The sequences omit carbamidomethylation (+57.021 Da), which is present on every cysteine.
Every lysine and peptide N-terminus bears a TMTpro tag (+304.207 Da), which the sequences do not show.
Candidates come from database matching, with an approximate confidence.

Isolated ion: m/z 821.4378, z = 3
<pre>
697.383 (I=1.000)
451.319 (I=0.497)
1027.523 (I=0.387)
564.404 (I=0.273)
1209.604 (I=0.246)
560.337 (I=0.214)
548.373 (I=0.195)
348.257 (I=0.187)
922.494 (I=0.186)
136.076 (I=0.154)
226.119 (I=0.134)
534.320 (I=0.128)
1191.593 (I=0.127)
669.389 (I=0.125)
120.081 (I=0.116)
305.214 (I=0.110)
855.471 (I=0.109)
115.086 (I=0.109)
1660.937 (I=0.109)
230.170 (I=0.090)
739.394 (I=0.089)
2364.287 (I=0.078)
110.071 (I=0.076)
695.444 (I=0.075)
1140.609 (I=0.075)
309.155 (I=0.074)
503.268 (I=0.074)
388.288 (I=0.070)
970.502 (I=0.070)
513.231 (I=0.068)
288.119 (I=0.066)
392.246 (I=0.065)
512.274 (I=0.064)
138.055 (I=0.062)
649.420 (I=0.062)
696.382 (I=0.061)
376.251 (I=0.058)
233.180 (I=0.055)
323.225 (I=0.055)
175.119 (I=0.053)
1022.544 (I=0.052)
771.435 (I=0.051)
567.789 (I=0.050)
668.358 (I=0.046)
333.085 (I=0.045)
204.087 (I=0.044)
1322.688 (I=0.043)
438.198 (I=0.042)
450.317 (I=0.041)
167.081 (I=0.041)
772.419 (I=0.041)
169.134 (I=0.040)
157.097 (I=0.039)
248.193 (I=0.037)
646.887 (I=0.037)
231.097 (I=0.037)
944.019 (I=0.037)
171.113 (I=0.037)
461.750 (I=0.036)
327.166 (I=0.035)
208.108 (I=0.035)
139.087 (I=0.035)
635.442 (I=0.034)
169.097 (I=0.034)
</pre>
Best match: ATGYPQTEGLLGDCMLK
Estimated confidence: almost certain, 99%
Modifications: only the fixed ones | Elemental formula: C95[13C]14H178N22[15N]4O33S2 | Calculated monoisotopic mass: 2461.2842 Da | Precursor error: +3.0 ppm | Bonds covered: 12 of 16 | Protein match: Endophilin-A3 (Sh3gl3, O35180) | Observed mass: 2461.292 Da | Stretches of unproven order: T2-G3, P5-Q6, T7-G9
Fragment assignments:
<pre>
697.383 (I=1.000) [b4]
451.319 (I=0.497) [y1]
1027.523 (I=0.387) [y6]
564.404 (I=0.273) [y2]
1209.604 (I=0.246) [b9]
560.337 (I=0.214) [unassigned]
548.373 (I=0.195) [unassigned]
348.257 (I=0.187) [a1]
922.494 (I=0.186) [b6]
136.076 (I=0.154) [imm. Y]
226.119 (I=0.134) [internal PQ]
534.320 (I=0.128) [b3]
1191.593 (I=0.127) [b9-18]
669.389 (I=0.125) [a4]
120.081 (I=0.116) [unassigned]
305.214 (I=0.110) [whole tag]
855.471 (I=0.109) [y4]
115.086 (I=0.109) [unassigned]
1660.937 (I=0.109) [unassigned]
230.170 (I=0.090) [unassigned]
739.394 (I=0.089) [unassigned]
2364.287 (I=0.078) [unassigned]
110.071 (I=0.076) [unassigned]
695.444 (I=0.075) [y3]
1140.609 (I=0.075) [y7]
309.155 (I=0.074) [internal PQT-18]
503.268 (I=0.074) [unassigned]
388.288 (I=0.070) [unassigned]
970.502 (I=0.070) [y5]
513.231 (I=0.068) [internal PQTEG]
288.119 (I=0.066) [internal TEG]
392.246 (I=0.065) [unassigned]
512.274 (I=0.064) [unassigned]
138.055 (I=0.062) [unassigned]
649.420 (I=0.062) [unassigned]
696.382 (I=0.061) [unassigned]
376.251 (I=0.058) [b1]
233.180 (I=0.055) [unassigned]
323.225 (I=0.055) [unassigned]
175.119 (I=0.053) [unassigned]
1022.544 (I=0.052) [unassigned]
771.435 (I=0.051) [unassigned]
567.789 (I=0.050) [unassigned]
668.358 (I=0.046) [unassigned]
333.085 (I=0.045) [internal GDC]
204.087 (I=0.044) [unassigned]
1322.688 (I=0.043) [b10]
438.198 (I=0.042) [unassigned]
450.317 (I=0.041) [unassigned]
167.081 (I=0.041) [unassigned]
772.419 (I=0.041) [unassigned]
169.134 (I=0.040) [unassigned]
157.097 (I=0.039) [unassigned]
248.193 (I=0.037) [unassigned]
646.887 (I=0.037) [unassigned]
231.097 (I=0.037) [internal TE]
944.019 (I=0.037) [unassigned]
171.113 (I=0.037) [internal GL]
461.750 (I=0.036) [unassigned]
327.166 (I=0.035) [internal PQT]
208.108 (I=0.035) [unassigned]
139.087 (I=0.035) [unassigned]
635.442 (I=0.034) [unassigned]
169.097 (I=0.034) [unassigned]
</pre>

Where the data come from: Species sampled: Rattus norvegicus. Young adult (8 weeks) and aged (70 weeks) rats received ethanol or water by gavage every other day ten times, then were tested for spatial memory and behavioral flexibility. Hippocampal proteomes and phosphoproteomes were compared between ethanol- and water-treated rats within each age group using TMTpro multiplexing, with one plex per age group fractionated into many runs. Sample conditions: material: hippocampus; time: aged (70 weeks old at start); extract: phosphopeptide enrichment; tmt mix: ethanol gavage and water gavage rats; fraction: 5. The digesting enzyme was trypsin. MS instrument: Q Exactive HF.